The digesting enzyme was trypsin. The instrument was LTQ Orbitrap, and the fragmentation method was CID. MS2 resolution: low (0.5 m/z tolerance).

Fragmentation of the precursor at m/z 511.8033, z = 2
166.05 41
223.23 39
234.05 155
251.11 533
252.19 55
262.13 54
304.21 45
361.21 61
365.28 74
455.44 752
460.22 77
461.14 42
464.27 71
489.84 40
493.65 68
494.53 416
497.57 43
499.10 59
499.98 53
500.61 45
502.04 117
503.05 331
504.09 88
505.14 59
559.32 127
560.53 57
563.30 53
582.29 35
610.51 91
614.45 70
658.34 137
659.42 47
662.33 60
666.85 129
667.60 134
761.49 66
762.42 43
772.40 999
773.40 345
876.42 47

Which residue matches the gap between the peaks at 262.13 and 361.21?
For a gap of 99.08, the match is valine (V), with residue mass 99.07.

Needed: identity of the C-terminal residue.
K = lysine.

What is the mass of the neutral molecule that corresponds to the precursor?
1021.592 Da, found by subtracting 1.00728 from the m/z and multiplying the difference by 2.

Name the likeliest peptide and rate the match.
IHNVVVVDK, 99%

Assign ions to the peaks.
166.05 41 n/a
223.23 39 a2
234.05 155 b2-NH3
251.11 533 b2
252.19 55 n/a
262.13 54 y2
304.21 45 n/a
361.21 61 y3
365.28 74 b3
455.44 752 y8^2
460.22 77 y4
461.14 42 n/a
464.27 71 b4
489.84 40 n/a
493.65 68 n/a
494.53 416 n/a
497.57 43 n/a
499.10 59 n/a
499.98 53 n/a
500.61 45 n/a
502.04 117 n/a
503.05 331 precursor-H2O^2
504.09 88 n/a
505.14 59 n/a
559.32 127 y5
560.53 57 n/a
563.30 53 b5
582.29 35 n/a
610.51 91 n/a
614.45 70 n/a
658.34 137 y6
659.42 47 y6 M+1
662.33 60 b6
666.85 129 n/a
667.60 134 n/a
761.49 66 b7
762.42 43 n/a
772.40 999 y7
773.40 345 y7 M+1
876.42 47 b8

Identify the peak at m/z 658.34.
m/z 658.34, ion y6, the last 6 residues (VVVVDK), charge 1+.

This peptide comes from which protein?
Basic blue protein (KIW84_052530, A0A9D4WQ25, Pisum sativum), residues 69 to 77.

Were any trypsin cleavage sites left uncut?
Missed sites: 0.

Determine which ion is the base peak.
m/z 772.40 represents y7, namely the last 7 residues (NVVVVDK), charge 1+.